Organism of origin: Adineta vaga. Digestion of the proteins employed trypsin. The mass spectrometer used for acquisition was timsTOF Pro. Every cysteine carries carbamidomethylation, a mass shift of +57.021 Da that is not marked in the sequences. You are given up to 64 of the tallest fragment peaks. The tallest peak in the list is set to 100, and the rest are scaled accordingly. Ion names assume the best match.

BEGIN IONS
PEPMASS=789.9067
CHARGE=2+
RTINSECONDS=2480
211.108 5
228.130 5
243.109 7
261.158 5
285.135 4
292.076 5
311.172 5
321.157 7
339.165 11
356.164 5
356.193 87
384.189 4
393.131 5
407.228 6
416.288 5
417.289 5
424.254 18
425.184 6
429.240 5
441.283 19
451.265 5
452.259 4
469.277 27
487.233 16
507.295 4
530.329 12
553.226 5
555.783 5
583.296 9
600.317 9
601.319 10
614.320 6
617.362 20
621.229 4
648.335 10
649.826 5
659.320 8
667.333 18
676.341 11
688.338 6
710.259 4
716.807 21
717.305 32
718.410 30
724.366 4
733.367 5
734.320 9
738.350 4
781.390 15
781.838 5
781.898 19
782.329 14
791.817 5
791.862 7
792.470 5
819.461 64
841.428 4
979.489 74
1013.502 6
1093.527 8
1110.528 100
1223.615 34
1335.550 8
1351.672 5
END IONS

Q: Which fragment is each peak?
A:
y4	416.288
y5 +N	530.329
y6 +S	617.362
y7 +T	718.410
y8 +T	819.461
y9 +C	979.489
y10 +M	1110.528
y11 +I	1223.615
y12 +Q	1351.672
y12^2+	676.341
y13^2+ +N	733.367
b3 +LNQ	356.193
b4 +I	469.277
b5 +M	600.317
y12-18^2+	667.333
b2-17	211.108
b3-17	339.165
b4-18	451.265
b5-17	583.296
a4	441.283
p-17^2+	781.390
internal-NQ	243.109
internal-NQIM	487.233
p-17^2+ isotope	781.898

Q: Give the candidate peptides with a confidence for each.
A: LNQIMCTTSNGLVK [almost certain]